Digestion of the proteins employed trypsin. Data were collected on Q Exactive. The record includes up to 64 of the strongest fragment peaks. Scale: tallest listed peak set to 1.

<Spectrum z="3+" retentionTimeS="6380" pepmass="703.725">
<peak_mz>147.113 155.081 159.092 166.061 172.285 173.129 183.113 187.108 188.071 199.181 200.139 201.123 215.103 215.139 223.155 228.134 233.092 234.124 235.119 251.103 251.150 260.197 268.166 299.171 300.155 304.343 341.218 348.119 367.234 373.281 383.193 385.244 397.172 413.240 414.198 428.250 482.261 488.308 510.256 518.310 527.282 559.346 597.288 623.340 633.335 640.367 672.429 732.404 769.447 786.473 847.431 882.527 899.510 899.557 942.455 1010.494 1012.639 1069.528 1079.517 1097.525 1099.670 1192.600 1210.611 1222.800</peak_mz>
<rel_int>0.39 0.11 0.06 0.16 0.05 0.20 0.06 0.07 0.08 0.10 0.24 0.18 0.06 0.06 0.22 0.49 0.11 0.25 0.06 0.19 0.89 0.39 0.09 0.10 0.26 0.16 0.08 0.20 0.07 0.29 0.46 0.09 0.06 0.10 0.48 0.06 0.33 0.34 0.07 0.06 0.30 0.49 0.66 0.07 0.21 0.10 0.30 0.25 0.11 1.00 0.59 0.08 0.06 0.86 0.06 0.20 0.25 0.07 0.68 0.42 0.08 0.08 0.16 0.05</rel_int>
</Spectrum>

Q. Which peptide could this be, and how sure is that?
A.
  LHPGLDVDYSILNLADIIK - 99%

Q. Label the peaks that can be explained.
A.
147.113,y1
260.197,y2
373.281,y3
488.308,y4
559.346,y5
672.429,y6
786.473,y7
899.557,y8
1012.639,y9
1099.670,y10
251.150,b2
518.310,b5
633.335,b6
732.404,b7
847.431,b8
1010.494,b9
1097.525,b10
1210.611,b11
769.447,y7-17
882.527,y8-17
1079.517,b10-18
1192.600,b11-18
223.155,a2
1069.528,a10
155.081,internal PG
173.129,internal SI-28
183.113,internal SI-18
187.108,internal DV-28
200.139,internal LN-28
201.123,internal SI
215.103,internal DV
228.134,internal LN
233.092,internal YS-18
235.119,internal HP
251.103,internal YS
268.166,internal PGL
299.171,internal NLA
300.155,internal LAD
341.218,internal ILN
383.193,internal PGLD
413.240,internal LADI
414.198,internal NLAD
428.250,internal SILN
482.261,internal PGLDV
597.288,internal PGLDVD

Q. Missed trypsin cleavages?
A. There are none.

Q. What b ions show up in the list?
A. b2, b5, b6, b7, b8, b9, b10 and b11.

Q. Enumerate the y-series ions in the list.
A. y1, y2, y3, y4, y5, y6, y7, y8, y9 and y10.